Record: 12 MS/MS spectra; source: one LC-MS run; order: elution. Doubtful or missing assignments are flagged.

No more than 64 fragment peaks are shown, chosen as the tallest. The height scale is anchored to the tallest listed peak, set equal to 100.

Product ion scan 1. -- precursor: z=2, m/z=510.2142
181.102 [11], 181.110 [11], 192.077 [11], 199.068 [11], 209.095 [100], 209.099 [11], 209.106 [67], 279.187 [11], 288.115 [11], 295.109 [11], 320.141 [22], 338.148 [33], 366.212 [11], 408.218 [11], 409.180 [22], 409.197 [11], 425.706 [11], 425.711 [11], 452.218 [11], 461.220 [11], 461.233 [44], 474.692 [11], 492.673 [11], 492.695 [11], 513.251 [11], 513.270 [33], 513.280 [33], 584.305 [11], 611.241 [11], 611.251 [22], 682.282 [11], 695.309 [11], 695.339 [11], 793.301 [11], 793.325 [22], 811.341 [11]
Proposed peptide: AHEAPKAS[Phospho]E 0.99
Calculated mass: 1018.4121 Da; Mass error: +1.7 ppm; Share of listed intensity explained: 40%; From protein: SET domain-containing protein (CHLRE_09g393728v5, A0A2K3DEE8)
What each peak is: [(209.106, "b2"), (338.148, "b3"), (513.270, "y5-H3PO4"), (320.141, "b3-H2O"), (409.180, "b4"), (181.110, "a2"), (288.115, "y3-H3PO4"), (425.706, "y8-H3PO4++"), (461.220, "parent-H3PO4++"), (474.692, "y8++"), (584.305, "y6-H3PO4"), (611.241, "y5"), (682.282, "y6"), (793.301, "y7-H2O")]

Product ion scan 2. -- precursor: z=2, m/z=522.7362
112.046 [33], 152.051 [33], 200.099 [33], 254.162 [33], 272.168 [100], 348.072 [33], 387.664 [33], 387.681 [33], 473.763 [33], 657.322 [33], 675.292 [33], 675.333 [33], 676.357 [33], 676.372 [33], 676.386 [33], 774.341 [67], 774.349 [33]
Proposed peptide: GAAAPHTS[Phospho]PR 0.85
Calculated mass: 1043.4550 Da; Mass error: +2.8 ppm; Share of listed intensity explained: 50%
What each peak is: [(272.168, "y2"), (774.341, "y6"), (200.099, "b3"), (254.162, "y2-H2O"), (387.664, "y6++"), (675.333, "b8-H3PO4"), (676.357, "y6-H3PO4")]

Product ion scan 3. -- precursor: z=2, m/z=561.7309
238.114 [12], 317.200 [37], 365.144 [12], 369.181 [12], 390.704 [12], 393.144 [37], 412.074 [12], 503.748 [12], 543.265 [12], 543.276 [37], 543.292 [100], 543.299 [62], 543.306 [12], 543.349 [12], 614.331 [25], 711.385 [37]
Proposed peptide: EDS[Phospho]PAPEAAR 0.90
Calculated mass: 1121.4390 Da; Mass error: +7.3 ppm; Share of listed intensity explained: 42%; From protein: Fcf2 pre-rRNA processing C-terminal domain-containing protein (CHLRE_03g194150v5, A8IWK7)
What each peak is: [(543.292, "y5"), (711.385, "y7"), (614.331, "y6"), (390.704, "y8-H3PO4++"), (412.074, "b3")]

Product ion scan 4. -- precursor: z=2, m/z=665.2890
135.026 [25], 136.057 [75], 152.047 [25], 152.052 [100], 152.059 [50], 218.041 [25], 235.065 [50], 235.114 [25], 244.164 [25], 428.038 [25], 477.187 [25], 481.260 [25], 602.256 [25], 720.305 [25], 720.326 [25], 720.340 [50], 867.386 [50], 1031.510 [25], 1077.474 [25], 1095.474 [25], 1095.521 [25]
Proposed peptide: SM[Oxidation]LDM[Oxidation]PPTT[Phospho]PK 0.65; alternatively SM[Oxidation]LDM[Oxidation]PPT[Phospho]TPK 0.20
From protein: MIR domain-containing protein (CHLRE_16g665450v5, A0A2K3CTW4)
What each peak is (top candidate): [(244.164, "y2"), (720.326, "y6"), (1077.474, "y9-H2O"), (1095.474, "y9")]

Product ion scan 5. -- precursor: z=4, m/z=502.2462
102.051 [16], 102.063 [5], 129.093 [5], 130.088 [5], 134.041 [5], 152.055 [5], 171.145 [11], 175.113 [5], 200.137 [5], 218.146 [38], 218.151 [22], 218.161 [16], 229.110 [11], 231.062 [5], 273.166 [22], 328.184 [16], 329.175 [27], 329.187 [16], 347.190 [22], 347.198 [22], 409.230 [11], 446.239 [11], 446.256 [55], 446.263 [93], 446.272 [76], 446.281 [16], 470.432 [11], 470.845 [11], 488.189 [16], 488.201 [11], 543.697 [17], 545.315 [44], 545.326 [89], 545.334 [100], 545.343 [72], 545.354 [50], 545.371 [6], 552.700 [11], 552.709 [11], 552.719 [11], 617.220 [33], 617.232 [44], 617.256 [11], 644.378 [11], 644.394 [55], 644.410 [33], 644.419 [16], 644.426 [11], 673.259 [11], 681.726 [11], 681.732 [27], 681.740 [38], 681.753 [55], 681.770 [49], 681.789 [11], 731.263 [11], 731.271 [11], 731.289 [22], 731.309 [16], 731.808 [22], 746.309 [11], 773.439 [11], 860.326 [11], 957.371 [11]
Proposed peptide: KAMT[Phospho]DKIANAGT[Phospho]VVVEAK 0.90
Calculated mass: 2004.9356 Da; Mass error: +10.0 ppm; Share of listed intensity explained: 28%; From protein: malate dehydrogenase (MDH2, P93106)
What each peak is: [(446.263, "y4"), (545.326, "y5"), (644.394, "y6"), (329.175, "b6-H3PO4++"), (218.151, "y2"), (273.166, "y5++"), (347.190, "y3"), (731.808, "b13++ isotope"), (328.184, "int. VVE"), (329.187, "y3-H2O"), (731.309, "b13++"), (673.259, "b12-NH3++"), (681.789, "b12++"), (130.088, "y1-NH3"), (200.137, "b2")]

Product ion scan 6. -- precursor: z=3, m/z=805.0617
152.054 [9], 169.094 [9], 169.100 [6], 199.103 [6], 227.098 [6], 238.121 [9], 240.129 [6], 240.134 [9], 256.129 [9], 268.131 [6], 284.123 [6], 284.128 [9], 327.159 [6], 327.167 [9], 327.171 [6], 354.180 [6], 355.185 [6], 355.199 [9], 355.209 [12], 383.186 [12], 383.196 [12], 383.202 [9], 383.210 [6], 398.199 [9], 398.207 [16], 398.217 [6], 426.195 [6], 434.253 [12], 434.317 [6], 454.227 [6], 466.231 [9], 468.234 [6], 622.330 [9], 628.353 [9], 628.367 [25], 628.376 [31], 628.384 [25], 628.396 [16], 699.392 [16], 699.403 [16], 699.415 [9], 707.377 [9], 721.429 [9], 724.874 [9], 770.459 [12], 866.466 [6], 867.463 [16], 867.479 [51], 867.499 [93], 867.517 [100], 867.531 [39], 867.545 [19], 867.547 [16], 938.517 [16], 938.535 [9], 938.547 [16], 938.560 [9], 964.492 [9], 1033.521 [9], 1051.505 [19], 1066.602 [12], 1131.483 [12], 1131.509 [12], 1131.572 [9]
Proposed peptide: GGS[Phospho]AGRPAAEGASPTGAAPAAPEGVVK 0.65; alternatively GGSAGRPAAEGAS[Phospho]PTGAAPAAPEGVVK 0.20
From protein: PPM-type phosphatase domain-containing protein (CHLRE_03g201400v5, A0A2K3DZC7)
What each peak is (top candidate): [(867.499, "y9"), (628.367, "y6"), (1051.505, "b13-H3PO4"), (398.207, "int. PTGAA"), (699.403, "y7"), (383.196, "int. PEGV"), (434.253, "y9++"), (770.459, "y8"), (1066.602, "y12"), (1131.483, "b13-H2O"), (238.121, "int. ASP-H2O"), (240.134, "int. PAA"), (256.129, "int. ASP"), (284.128, "int. PEG"), (327.167, "int. PTGA"), (466.231, "int. PAAPE"), (938.535, "y10"), (354.180, "b9-H3PO4++"), (468.234, "b6-H3PO4")]

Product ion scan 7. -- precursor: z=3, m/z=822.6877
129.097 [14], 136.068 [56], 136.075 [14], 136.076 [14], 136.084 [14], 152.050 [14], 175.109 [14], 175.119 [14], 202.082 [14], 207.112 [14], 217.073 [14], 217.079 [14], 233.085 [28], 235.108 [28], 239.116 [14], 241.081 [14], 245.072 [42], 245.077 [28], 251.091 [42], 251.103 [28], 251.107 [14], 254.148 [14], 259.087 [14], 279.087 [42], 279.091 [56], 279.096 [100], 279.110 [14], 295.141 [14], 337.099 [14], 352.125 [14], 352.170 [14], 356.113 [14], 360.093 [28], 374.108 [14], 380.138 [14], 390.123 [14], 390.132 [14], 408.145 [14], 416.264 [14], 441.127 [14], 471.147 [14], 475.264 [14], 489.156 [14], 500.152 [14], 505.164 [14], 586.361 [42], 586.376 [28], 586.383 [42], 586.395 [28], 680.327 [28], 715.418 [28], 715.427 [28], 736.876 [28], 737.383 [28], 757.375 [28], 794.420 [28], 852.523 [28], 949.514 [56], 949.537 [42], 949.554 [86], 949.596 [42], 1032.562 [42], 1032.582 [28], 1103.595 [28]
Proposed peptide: YDEDEEDGPGGTAT[Phospho]PHEGLQLR 0.98
Calculated mass: 2465.0020 Da; Mass error: +15.9 ppm; Share of listed intensity explained: 33%; From protein: PPM-type phosphatase domain-containing protein (CHLRE_03g201400v5, A0A2K3DZC7)
What each peak is: [(279.096, "b2"), (949.514, "y8"), (586.361, "y5"), (1032.562, "y9-H3PO4"), (251.103, "a2"), (680.327, "y12++"), (715.418, "y6"), (736.876, "y15-H3PO4++"), (737.383, "y15-H3PO4++ isotope"), (757.375, "y14++"), (1103.595, "y10-H3PO4"), (136.076, "imm(Y)"), (175.119, "y1"), (380.138, "a3"), (390.132, "b3-H2O"), (408.145, "b3"), (416.264, "y3"), (475.264, "y8++"), (505.164, "b4-H2O")]

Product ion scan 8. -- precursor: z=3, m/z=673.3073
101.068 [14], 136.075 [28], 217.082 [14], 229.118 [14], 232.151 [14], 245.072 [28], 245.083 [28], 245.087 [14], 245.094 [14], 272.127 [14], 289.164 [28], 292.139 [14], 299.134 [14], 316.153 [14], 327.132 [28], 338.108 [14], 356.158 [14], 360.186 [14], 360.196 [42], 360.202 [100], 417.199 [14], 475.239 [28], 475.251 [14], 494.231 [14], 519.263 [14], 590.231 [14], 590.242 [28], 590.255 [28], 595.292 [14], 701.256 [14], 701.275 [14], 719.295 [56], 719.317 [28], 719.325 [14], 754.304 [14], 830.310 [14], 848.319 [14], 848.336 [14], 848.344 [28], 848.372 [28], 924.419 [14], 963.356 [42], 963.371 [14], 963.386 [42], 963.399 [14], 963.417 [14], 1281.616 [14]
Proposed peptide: YYQGELTSLDEEDDAGGR 0.90
Calculated mass: 2016.8549 Da; Mass error: +22.4 ppm; Share of listed intensity explained: 36%; From protein: RNA cytidine acetyltransferase (CHLRE_03g192850v5, A0A2K3DYI2)
What each peak is: [(360.202, "y4"), (719.295, "y7"), (136.075, "imm(Y)"), (289.164, "y3"), (327.132, "b2"), (590.255, "y6"), (299.134, "a2"), (316.153, "int. SLD"), (417.199, "int. TSLD"), (701.275, "y7-H2O"), (848.336, "y8"), (924.419, "b8-H2O"), (963.371, "y9")]

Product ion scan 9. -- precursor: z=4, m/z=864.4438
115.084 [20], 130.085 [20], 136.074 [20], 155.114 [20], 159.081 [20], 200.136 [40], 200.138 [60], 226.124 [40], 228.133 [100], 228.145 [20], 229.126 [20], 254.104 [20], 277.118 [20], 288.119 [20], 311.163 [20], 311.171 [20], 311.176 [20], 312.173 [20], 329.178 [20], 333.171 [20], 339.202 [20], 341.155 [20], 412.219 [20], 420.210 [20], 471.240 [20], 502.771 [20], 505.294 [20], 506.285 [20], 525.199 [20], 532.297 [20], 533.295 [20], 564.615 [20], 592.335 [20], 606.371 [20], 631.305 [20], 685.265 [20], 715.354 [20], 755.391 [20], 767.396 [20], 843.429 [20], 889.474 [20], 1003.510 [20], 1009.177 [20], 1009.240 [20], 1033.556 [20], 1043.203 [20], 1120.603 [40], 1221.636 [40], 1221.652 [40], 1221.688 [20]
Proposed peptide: NLTTPQLYEM[Oxidation]ALAHEPGTHITSSGALATLSGEK 0.90
Calculated mass: 3453.7086 Da; Mass error: +10.8 ppm; Share of listed intensity explained: 38%; From protein: phosphoenolpyruvate carboxykinase (ATP) (CHLRE_02g141400v5, A8J0N7)
What each peak is: [(228.133, "b2"), (200.138, "a2"), (1120.603, "y12"), (1221.636, "y13"), (130.085, "y1-NH3"), (136.074, "imm(Y)"), (311.171, "b3-H2O"), (329.178, "b3"), (333.171, "y3"), (339.202, "int. PQL"), (412.219, "b4-H2O"), (420.210, "y4"), (533.295, "y5"), (1009.177, "y29+++"), (1033.556, "y11")]

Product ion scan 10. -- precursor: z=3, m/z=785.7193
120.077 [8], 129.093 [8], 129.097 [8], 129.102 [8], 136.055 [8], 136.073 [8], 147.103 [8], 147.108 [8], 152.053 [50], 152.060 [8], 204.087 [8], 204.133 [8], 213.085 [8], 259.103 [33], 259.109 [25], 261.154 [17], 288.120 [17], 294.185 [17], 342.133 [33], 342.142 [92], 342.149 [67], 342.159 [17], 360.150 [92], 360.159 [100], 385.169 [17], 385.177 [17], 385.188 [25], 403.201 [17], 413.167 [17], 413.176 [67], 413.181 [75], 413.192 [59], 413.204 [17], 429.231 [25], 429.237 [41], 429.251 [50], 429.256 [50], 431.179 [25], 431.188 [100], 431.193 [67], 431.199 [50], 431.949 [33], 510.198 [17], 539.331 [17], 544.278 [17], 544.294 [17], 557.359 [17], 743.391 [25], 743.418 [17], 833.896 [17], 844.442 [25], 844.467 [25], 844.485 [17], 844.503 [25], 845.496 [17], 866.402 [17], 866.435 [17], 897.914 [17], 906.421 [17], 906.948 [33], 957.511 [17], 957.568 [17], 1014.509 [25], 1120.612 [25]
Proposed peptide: [Gln->pyro-Glu]-QFTALQEETGM[Oxidation]YITGEKPANK 0.90
Calculated mass: 2354.1100 Da; Mass error: +11.0 ppm; Share of listed intensity explained: 33%; From protein: ADP,ATP carrier protein (CHLRE_08g358526v5, A8JID6)
What each peak is: [(360.159, "b3"), (342.142, "b3-H2O"), (413.181, "b4-H2O"), (431.193, "b4"), (429.251, "y4"), (259.109, "b2"), (844.442, "y8"), (1120.612, "y10"), (261.154, "y2"), (288.120, "int. ETG"), (403.201, "a4"), (544.278, "b5"), (743.418, "y7"), (833.896, "y15-NH3++"), (897.914, "y16-NH3++"), (906.421, "y16++"), (129.102, "y1-H2O"), (136.073, "imm(Y)")]

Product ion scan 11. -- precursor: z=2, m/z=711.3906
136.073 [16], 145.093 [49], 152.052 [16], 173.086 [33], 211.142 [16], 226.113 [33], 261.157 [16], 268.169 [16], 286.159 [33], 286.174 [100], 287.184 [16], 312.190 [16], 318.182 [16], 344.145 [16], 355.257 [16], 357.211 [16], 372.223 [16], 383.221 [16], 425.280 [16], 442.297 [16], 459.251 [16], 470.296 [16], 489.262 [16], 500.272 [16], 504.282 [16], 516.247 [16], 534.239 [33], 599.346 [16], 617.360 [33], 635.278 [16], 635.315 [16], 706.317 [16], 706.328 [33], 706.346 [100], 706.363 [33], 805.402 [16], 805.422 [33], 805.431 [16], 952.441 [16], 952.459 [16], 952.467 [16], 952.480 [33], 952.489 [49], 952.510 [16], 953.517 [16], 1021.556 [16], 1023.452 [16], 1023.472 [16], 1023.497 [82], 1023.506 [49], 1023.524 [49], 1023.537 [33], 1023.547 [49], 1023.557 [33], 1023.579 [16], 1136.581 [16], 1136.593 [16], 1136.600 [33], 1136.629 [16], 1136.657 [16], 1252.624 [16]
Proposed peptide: TALIAFVATETER 0.90
Calculated mass: 1420.7562 Da; Mass error: +7.3 ppm; Share of listed intensity explained: 23%; From protein: Uncharacterized protein (CHLRE_02g142206v5, A0A2K3E4D4)
What each peak is: [(286.174, "b3"), (1023.506, "y9"), (617.360, "b6"), (706.328, "y6"), (952.480, "y8"), (268.169, "b3-H2O"), (318.182, "int. AFV"), (470.296, "b5"), (516.247, "y4-H2O"), (599.346, "b6-H2O"), (805.402, "y7"), (1136.593, "y10")]

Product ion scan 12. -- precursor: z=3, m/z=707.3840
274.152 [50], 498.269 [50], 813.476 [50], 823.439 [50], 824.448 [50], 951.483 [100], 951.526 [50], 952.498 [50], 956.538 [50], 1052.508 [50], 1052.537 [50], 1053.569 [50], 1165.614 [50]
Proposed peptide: AGQQLATTLAITQDVESFVK 0.60
What each peak is: [(951.483, "y8"), (498.269, "b5"), (1052.537, "y9"), (1165.614, "y10")]

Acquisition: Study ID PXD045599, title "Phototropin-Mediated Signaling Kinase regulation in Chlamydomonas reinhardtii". This one is from Chlamydomonas reinhardtii. Phosphoproteomics of Chlamydomonas reinhardtii wild type and phototropin mutant cells to find kinases in the phototropin signaling pathway. Cells were dark acclimated and then exposed to blue light. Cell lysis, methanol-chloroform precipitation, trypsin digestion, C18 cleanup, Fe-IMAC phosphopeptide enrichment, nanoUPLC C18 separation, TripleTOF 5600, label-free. Protease: trypsin. What were the spectra measured on? TripleTOF 5600.